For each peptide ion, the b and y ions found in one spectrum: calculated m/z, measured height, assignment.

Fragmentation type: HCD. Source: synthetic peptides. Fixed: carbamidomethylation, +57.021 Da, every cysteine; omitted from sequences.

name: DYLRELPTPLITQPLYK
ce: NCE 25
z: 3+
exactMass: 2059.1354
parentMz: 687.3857
mz: [147.113, 279.098, 310.176, 375.213, 395.708, 431.755, 444.235, 494.759, 520.313, 536.824, 543.285, 548.283, 599.827, 635.874, 648.372, 656.369, 677.325, 706.893, 749.419, 790.409, 862.503, 891.530, 975.587, 988.510, 1072.640, 1173.688, 1198.647, 1270.741, 1311.731]
I: [60, 40, 70, 20, 50, 50, 120, 120, 240, 999, 90, 10, 120, 20, 120, 60, 40, 50, 629, 410, 539, 20, 180, 759, 320, 30, 180, 10, 20]
assignment: ["y1", "b2", "y2", "y6++", "b6++", "y7++", "b7++", "b8++", "y4", "y9++", "b9++", "b4", "b10++", "y11++", "y5", "b11++", "b5", "b12++", "y6", "b6", "y7", "y15++", "y8", "b8", "y9", "y10", "b10", "y11", "b11"]

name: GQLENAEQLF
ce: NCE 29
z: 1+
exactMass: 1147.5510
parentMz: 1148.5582
mz: [186.087, 299.171, 407.229, 428.214, 613.294, 721.352, 742.337, 870.395, 983.479]
I: [559, 450, 210, 450, 889, 310, 779, 739, 999]
assignment: ["b2", "b3", "y3", "b4", "b6", "y6", "b7", "b8", "b9"]

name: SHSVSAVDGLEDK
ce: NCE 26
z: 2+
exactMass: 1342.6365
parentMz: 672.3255
mz: [147.113, 225.098, 262.140, 312.130, 391.182, 411.199, 498.231, 561.288, 569.268, 628.810, 668.336, 676.315, 775.383, 783.363, 846.420, 933.452, 1032.521, 1082.511, 1119.553, 1197.538]
I: [37, 999, 111, 222, 37, 111, 74, 185, 37, 148, 74, 111, 74, 74, 111, 444, 296, 37, 925, 37]
assignment: ["y1", "b2", "y2", "b3", "y3", "b4", "b5", "y5", "b6", "y12++", "b7", "y6", "y7", "b8", "y8", "y9", "y10", "b11", "y11", "b12"]

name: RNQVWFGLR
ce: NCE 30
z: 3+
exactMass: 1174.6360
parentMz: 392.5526
mz: [175.119, 200.109, 246.650, 271.151, 342.682, 345.224, 399.210, 453.253, 492.293, 498.278, 678.372, 684.358]
I: [270, 100, 40, 190, 60, 509, 869, 70, 999, 609, 509, 150]
assignment: ["y1", "b3++", "y4++", "b2", "b5++", "y3", "b3", "y7++", "y4", "b4", "y5", "b5"]

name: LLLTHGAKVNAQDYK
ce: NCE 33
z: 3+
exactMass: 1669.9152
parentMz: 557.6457
mz: [147.113, 227.175, 310.176, 340.259, 425.203, 441.307, 467.298, 483.256, 518.775, 547.285, 553.262, 578.366, 615.815, 624.299, 635.388, 666.339, 681.380, 706.425, 722.881, 738.342, 779.423, 834.520, 837.410, 965.505, 1036.542, 1093.564, 1230.623]
I: [270, 659, 999, 60, 110, 30, 20, 20, 10, 160, 60, 30, 769, 120, 20, 539, 170, 50, 859, 260, 300, 40, 160, 80, 70, 240, 20]
assignment: ["y1", "b2", "y2", "b3", "y3", "b4", "b9++", "y8++", "y9++", "y10++", "y4", "b5", "y11++", "y5", "b6", "y12++", "b13++", "b7", "y13++", "y6", "y14++", "b8", "y7", "y8", "y9", "y10", "y11"]

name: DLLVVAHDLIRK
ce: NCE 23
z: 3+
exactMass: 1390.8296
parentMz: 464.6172
mz: [229.118, 342.202, 391.238, 426.756, 441.271, 476.290, 525.825, 582.367, 644.409, 781.468, 852.505]
I: [220, 80, 20, 50, 20, 220, 539, 999, 20, 10, 10]
assignment: ["b2", "b3", "y6++", "y7++", "b4", "y8++", "y9++", "y10++", "y5", "y6", "y7"]

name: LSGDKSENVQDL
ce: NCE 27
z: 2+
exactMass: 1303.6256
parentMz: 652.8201
mz: [132.102, 201.123, 247.129, 373.172, 375.187, 416.196, 465.730, 501.267, 529.759, 587.273, 717.341, 831.384, 930.453, 932.468, 1058.511, 1104.517, 1173.538, 1191.549]
I: [360, 739, 939, 80, 410, 190, 290, 90, 150, 320, 160, 719, 999, 140, 370, 170, 150, 150]
assignment: ["y1", "b2", "y2", "b4", "y3", "b8++", "b9++", "b5", "b10++", "b11++", "y6", "b8", "b9", "y8", "b10", "y10", "b11", "y11"]

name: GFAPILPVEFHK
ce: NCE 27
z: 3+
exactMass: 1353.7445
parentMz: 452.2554
mz: [147.113, 205.097, 216.124, 276.134, 284.172, 378.706, 431.240, 435.248, 486.271, 491.790, 540.316, 560.283, 575.835, 659.351, 756.404, 869.488, 982.572]
I: [50, 819, 30, 150, 60, 210, 110, 130, 30, 40, 460, 130, 150, 60, 999, 460, 100]
assignment: ["y1", "b2", "y3++", "b3", "y2", "y6++", "y3", "y7++", "b5", "y8++", "y9++", "y4", "y10++", "y5", "y6", "y7", "y8"]

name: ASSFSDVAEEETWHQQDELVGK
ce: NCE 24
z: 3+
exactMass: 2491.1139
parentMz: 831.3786
mz: [147.113, 159.076, 204.134, 246.108, 303.203, 393.177, 416.287, 480.209, 545.329, 595.236, 670.833, 694.304, 735.355, 765.341, 788.415, 799.876, 864.397, 899.916, 916.473, 949.450, 1006.963, 1050.479, 1053.532, 1124.014, 1167.530, 1211.046, 1340.659]
I: [48, 145, 113, 32, 32, 64, 32, 32, 32, 32, 64, 64, 32, 32, 32, 161, 306, 902, 32, 274, 435, 999, 81, 290, 370, 64, 32]
assignment: ["y1", "b2", "y2", "b3", "y3", "b4", "y4", "b5", "y5", "b6", "y11++", "b7", "y12++", "b8", "y7", "y13++", "y14++", "y15++", "y8", "y16++", "y17++", "y18++", "y9", "y19++", "y20++", "y21++", "y11"]

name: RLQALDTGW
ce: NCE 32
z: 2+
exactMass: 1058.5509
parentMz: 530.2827
mz: [205.097, 235.148, 262.119, 270.192, 363.166, 398.251, 399.727, 469.288, 478.193, 582.372, 697.399, 798.447, 855.468]
I: [999, 20, 589, 40, 60, 150, 30, 300, 30, 400, 909, 370, 959]
assignment: ["y1", "b4++", "y2", "b2", "y3", "b3", "b7++", "b4", "y4", "b5", "b6", "b7", "b8"]

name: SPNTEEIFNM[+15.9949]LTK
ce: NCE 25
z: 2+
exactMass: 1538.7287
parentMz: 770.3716
mz: [147.113, 185.092, 248.160, 299.135, 361.245, 400.183, 508.280, 529.225, 621.308, 622.323, 658.268, 678.329, 726.856, 769.391, 771.352, 882.475, 918.420, 1011.518, 1032.463, 1140.561, 1179.499, 1241.608, 1292.583, 1355.651, 1393.630]
I: [160, 310, 280, 120, 140, 420, 120, 400, 10, 400, 390, 140, 639, 999, 320, 549, 110, 819, 40, 619, 50, 420, 60, 290, 50]
assignment: ["y1", "b2", "y2", "b3", "y3", "b4", "y4", "b5", "y10++", "y5", "b6", "y11++", "y12++", "y6", "b7", "y7", "b8", "y8", "b9", "y9", "b10", "y10", "b11", "y11", "b12"]

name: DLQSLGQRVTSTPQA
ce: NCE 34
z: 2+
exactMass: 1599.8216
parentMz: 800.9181
mz: [218.114, 229.118, 315.166, 357.177, 416.214, 444.209, 743.405, 859.463, 898.474, 987.522, 997.543, 1044.543, 1098.590, 1157.627, 1185.622, 1244.659, 1286.670]
I: [130, 150, 999, 100, 60, 50, 30, 70, 80, 50, 50, 250, 70, 90, 70, 120, 210]
assignment: ["y2", "b2", "y3", "b3", "y4", "b4", "y14++", "y8", "b8", "y9", "b9", "y10", "b10", "y11", "b11", "y12", "b12"]